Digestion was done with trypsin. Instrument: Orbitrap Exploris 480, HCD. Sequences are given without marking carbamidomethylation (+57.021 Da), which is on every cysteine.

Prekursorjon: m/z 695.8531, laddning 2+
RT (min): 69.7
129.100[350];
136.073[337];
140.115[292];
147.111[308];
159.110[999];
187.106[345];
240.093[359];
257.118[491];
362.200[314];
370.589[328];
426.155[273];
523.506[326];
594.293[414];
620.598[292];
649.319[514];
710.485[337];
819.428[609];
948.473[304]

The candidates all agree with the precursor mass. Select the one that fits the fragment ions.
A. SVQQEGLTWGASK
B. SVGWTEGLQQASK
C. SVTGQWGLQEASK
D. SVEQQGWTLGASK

Answer: A
b and y ions that find a matching peak: 6 for A, 2 for B, 2 for C and 4 for D.

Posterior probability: 99%
Identified fragments: 159.110 [a(2)], 819.428 [y(8)], 649.319 [y(6)], 129.100 [y(1)-H2O], 187.106 [b(2)], 362.200 [y(4)], 147.111 [y(1)], 948.473 [y(9)]